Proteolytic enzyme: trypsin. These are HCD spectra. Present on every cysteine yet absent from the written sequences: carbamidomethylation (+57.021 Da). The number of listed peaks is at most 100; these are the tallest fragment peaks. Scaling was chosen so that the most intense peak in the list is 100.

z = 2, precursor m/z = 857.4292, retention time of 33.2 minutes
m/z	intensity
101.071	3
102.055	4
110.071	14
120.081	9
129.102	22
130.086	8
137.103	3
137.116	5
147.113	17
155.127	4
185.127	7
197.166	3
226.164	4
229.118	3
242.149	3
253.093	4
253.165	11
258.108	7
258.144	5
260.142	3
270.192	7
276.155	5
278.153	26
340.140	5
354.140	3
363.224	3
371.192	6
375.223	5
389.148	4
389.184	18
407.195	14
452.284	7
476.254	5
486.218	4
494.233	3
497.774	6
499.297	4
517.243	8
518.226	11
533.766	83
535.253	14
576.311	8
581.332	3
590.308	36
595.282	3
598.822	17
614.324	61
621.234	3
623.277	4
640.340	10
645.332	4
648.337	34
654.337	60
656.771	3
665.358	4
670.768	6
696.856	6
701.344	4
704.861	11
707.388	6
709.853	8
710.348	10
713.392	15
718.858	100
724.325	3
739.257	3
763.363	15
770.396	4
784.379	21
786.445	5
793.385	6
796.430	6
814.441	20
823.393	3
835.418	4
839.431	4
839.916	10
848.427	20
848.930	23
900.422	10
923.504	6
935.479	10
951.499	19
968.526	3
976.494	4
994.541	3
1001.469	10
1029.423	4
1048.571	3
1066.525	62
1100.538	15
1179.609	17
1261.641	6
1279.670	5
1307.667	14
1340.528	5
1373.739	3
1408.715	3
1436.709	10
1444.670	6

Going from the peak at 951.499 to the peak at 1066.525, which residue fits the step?
The residue mass of aspartate (D) is 115.027, which matches the gap of 115.026.

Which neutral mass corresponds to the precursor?
The expression (m/z − 1.00728) × 2 evaluates to 1712.844 Da.

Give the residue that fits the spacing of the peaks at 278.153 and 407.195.
The observed gap, 129.042, agrees with the residue mass of glutamate (E), 129.043.

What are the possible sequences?
LRGTADVTHDLQEMK (confidence 99%)

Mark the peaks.
147.113 y1, 278.153 y2, 407.195 y3, 535.253 y4, 648.337 y5, 763.363 y6, 900.422 y7, 1001.469 y8, 1100.538 y9, 1444.670 y13, 270.192 b2, 499.297 b5, 614.324 b6, 713.392 b7, 814.441 b8, 951.499 b9, 476.254 b9++, 1066.525 b10, 533.766 b10++, 1179.609 b11, 590.308 b11++, 1307.667 b12, 654.337 b12++, 1436.709 b13, 718.858 b13++, 784.379 b14++, 129.102 y1-H2O, 130.086 y1-NH3, 260.142 y2-H2O, 389.184 y3-H2O, 517.243 y4-H2O, 518.226 y4-NH3, 253.165 b2-NH3, 796.430 b8-H2O, 645.332 b12-H2O++, 709.853 b13-H2O++, 710.348 b13-NH3++, 786.445 a8, 923.504 a9, 1279.670 a12, 1408.715 a13, 848.427 prec-H2O++, 229.118 internal DL, 242.149 internal LQ, 253.093 internal HD, 258.108 internal QE, 354.140 internal THD, 371.192 internal LQE, 389.148 internal QEM, 486.218 internal DLQE, 494.233 internal HDLQ, 101.071 imm(Q), 102.055 imm(E), 110.071 imm(H), 848.930 prec-H2O++ 13C

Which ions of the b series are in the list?
b2, b5, b6, b7, b8, b9, b10, b11, b12, b13 and b14.

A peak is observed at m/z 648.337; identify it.
m/z 648.337 is y5: the last 5 residues (LQEMK), charge 1+.

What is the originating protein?
Solute carrier family 2, facilitated glucose transporter member 1 (SLC2A1, P11166), residues 231 to 245.